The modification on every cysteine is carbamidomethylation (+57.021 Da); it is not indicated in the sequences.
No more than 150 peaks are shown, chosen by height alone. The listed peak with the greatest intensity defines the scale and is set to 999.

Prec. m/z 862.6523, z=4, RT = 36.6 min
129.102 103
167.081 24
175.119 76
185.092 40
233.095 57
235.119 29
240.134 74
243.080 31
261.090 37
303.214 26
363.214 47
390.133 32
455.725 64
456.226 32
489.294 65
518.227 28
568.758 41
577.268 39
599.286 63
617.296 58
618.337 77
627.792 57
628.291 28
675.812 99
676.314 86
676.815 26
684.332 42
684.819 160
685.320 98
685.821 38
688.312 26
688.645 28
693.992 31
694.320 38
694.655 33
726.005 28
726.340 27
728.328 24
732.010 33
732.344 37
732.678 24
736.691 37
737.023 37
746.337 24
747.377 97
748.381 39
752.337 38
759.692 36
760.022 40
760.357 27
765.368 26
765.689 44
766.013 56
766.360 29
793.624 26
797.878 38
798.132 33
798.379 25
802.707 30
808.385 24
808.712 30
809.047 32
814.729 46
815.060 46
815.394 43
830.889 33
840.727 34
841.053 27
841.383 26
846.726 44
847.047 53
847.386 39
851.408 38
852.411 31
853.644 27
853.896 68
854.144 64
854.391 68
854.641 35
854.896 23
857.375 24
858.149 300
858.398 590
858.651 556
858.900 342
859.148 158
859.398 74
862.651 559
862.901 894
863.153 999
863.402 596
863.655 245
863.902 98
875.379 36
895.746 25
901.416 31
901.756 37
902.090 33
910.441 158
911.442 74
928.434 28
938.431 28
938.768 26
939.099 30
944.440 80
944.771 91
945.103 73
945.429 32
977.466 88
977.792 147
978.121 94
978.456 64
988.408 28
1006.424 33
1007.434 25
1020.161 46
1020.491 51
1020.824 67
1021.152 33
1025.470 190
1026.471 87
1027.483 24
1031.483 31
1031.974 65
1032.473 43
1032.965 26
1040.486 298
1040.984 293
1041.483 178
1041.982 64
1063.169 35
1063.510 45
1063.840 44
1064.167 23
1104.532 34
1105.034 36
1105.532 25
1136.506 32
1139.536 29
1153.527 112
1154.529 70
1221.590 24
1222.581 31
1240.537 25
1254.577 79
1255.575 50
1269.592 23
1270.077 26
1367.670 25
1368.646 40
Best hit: EMEKVEEMPHKPQKDEDLTQDYEEWKR
Estimated probability: 0.99
Modifications: none | Calculated mass: 3446.5759 Da | Share of listed intensity explained: 83% | Protein match: Origin recognition complex subunit 6 (ORC6, Q9Y5N6) | Protein positions: 211-237 | Organism: Homo sapiens | Order not shown by the fragments: E1-M2, P9-H10, P12-D17
Peak annotations: 175.119 = y1, 233.095 = a2, 235.119 = internal-PH, 243.080 = b2-18, 261.090 = b2, 303.214 = y2, 363.214 = internal-PHK, 390.133 = b3, 455.725 = y6^2, 456.226 = y6^2 M+1, 489.294 = y3, 518.227 = b4, 568.758 = y8-17^2, 577.268 = y8^2, 599.286 = b5-18, 617.296 = b5, 618.337 = y4, 627.792 = y9^2, 628.291 = y9^2 M+1, 675.812 = b11-18^2, 676.314 = b11-18^2 M+1, 676.815 = b11-18^2 M+2, 684.332 = y10^2, 684.819 = b11^2, 685.320 = b11^2 M+1, 685.821 = b11^2 M+2, 693.992 = y16^3, 694.320 = y16^3 M+1, 694.655 = y16^3 M+2, 728.328 = b6-18, 732.010 = b18^3, 732.344 = b18^3 M+1, 732.678 = b18^3 M+2, 736.691 = y17^3, 737.023 = y17^3 M+1, 746.337 = b6, 747.377 = y5, 748.381 = y5 M+1, 765.368 = y24^4, 765.689 = b19^3, 808.385 = b20^3, 808.712 = b20^3 M+1, 809.047 = b20^3 M+2, 814.729 = y19^3, 815.060 = y19^3 M+1, 815.394 = y19^3 M+2, 846.726 = b21^3, 847.386 = a7, 857.375 = b7-18, 858.149 = parent-18^4, 858.398 = parent-18^4 M+1, 858.651 = parent-18^4 M+2, 858.900 = parent-18^4 M+3, 862.651 = parent^4, 862.901 = parent^4 M+1, 863.153 = parent^4 M+2, 863.402 = parent^4 M+3, 875.379 = b7, 901.416 = y21^3, 901.756 = y21^3 M+1, 902.090 = y21^3 M+2, 910.441 = y6, 911.442 = y6 M+1, 944.440 = y22^3, 944.771 = y22^3 M+1, 945.103 = y22^3 M+2, 945.429 = y22^3 M+3, 977.466 = y23^3, 977.792 = y23^3 M+1, 978.121 = y23^3 M+2, 978.456 = y23^3 M+3, 988.408 = b8-18, 1006.424 = b8, 1007.434 = b8 M+1, 1020.161 = y24^3, 1020.491 = y24^3 M+1, 1020.824 = y24^3 M+2, 1021.152 = y24^3 M+3, 1025.470 = y7, 1026.471 = y7 M+1, 1027.483 = y7 M+2, 1031.483 = y16-18^2, 1031.974 = b17-18^2, 1032.473 = b17-18^2 M+1, 1040.486 = y16^2, 1040.984 = y16^2 M+1, 1041.483 = y16^2 M+2, 1041.982 = y16^2 M+3, 1063.169 = y25^3, 1063.510 = y25^3 M+1, 1063.840 = y25^3 M+2, 1064.167 = y25^3 M+3, 1104.532 = y17^2, 1105.034 = y17^2 M+1, 1105.532 = y17^2 M+2, 1136.506 = y8-17, 1153.527 = y8, 1154.529 = y8 M+1, 1221.590 = y19^2, 1240.537 = b10, 1254.577 = y9, 1255.575 = y9 M+1, 1367.670 = y10

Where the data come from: The sample under study is from Homo sapiens. Protein cleavage by trypsin. Fragmentation type: HCD.